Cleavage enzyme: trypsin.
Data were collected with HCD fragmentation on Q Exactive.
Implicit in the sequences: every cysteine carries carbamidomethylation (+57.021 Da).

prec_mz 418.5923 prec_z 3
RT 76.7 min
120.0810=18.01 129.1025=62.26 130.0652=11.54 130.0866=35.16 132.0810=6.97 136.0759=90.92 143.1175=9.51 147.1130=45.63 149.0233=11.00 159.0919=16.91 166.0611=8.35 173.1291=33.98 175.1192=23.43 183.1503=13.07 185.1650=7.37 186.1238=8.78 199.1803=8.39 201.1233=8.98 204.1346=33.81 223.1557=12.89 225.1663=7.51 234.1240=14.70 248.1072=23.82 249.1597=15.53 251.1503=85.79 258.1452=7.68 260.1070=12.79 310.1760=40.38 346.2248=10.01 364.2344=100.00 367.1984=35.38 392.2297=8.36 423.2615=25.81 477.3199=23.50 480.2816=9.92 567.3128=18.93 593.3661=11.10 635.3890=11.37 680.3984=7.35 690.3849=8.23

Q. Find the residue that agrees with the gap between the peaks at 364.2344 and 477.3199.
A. Difference 113.0855, in line with leucine or isoleucine (L/I) (residue mass 113.0841).

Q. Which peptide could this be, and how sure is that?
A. LHIIPSGILYK
Reliability: 99%

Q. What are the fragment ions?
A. y_1-18 129.1025, y_1-17 130.0866, immonium Y 136.0759, y_1 147.1130, a_2 223.1557, b_2 251.1503, internal-SGI 258.1452, y_2 310.1760, b_3-18 346.2248, b_3 364.2344, y_3 423.2615, b_4 477.3199, y_5 593.3661, y_6 680.3984

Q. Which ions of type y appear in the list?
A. y1, y2, y3, y5 and y6.

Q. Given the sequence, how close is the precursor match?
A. With a calculated m/z of 418.5921, the error comes to +0.6 ppm.

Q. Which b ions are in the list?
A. b2, b3 and b4.